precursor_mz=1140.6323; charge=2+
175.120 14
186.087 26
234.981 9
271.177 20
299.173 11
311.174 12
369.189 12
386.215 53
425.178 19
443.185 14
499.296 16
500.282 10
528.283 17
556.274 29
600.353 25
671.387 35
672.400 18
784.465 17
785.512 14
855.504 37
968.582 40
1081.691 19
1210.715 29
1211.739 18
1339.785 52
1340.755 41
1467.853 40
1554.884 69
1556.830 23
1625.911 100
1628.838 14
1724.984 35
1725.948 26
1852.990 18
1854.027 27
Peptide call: GGAIEGAVASKEEILALATLPNR (confident)
PTMs: none
Chemical formula: C99H170N28O33
Calculated monoisotopic mass: 2279.2485 Da
Share of listed intensity explained: 65%
Backbone bonds with an ion: 16 of 22
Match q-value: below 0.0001
Organism: Streptococcus pneumoniae
Measured neutral mass: 2279.250 Da
Annotation: y1 175.120, y3 386.215, y4 499.296, y5 600.353, y6 671.387, y7 784.465, y8 855.504, y9 968.582, y10 1081.691, y11 1210.715, y13 1467.853, y14 1554.884, y15 1625.911, y16 1724.984, b3 186.087, b4 299.173, b7 556.274, y3-NH3 369.189, a4 271.177

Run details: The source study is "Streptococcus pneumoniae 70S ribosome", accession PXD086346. Organism of origin: Streptococcus pneumoniae TIGR4. The digesting enzyme was trypsin. Tandem mass spectra were obtained on Q Exactive HF.